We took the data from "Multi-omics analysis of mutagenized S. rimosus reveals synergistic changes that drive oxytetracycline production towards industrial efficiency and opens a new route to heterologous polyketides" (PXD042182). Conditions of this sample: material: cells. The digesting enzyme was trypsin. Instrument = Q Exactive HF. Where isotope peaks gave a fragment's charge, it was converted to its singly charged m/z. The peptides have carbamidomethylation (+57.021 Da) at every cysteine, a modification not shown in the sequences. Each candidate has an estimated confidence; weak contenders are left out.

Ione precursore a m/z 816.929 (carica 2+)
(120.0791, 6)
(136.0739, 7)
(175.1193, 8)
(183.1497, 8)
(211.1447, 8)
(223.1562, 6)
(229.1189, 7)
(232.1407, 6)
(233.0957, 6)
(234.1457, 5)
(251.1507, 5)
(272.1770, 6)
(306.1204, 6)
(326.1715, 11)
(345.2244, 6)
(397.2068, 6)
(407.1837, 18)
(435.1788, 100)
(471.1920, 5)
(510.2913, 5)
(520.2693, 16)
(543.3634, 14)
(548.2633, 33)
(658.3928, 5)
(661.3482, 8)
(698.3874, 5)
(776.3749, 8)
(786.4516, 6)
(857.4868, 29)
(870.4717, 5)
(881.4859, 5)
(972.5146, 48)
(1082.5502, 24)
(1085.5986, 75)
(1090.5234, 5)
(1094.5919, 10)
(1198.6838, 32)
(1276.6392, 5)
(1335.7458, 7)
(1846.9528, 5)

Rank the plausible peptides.
(pyro)-QWHIIDAQDVVLGR
P(correct): 99%
Could also be: none in contention

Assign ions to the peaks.
175.1193 -> y_1, 232.1407 -> y_2, 345.2244 -> y_3, 543.3634 -> y_5, 658.3928 -> y_6, 786.4516 -> y_7, 857.4868 -> y_8, 972.5146 -> y_9, 1085.5986 -> y_10, 1198.6838 -> y_11, 1335.7458 -> y_12, 435.1788 -> b_3, 548.2633 -> b_4, 661.3482 -> b_5, 776.3749 -> b_6, 407.1837 -> a_3, 520.2693 -> a_4, 223.1562 -> int HI-CO, 229.1189 -> int ID, 251.1507 -> int HI

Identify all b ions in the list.
b3, b4, b5 and b6.

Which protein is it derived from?
Large ribosomal subunit protein uL13 (rplM, A0ABY3Z3T1), residues 14 to 27.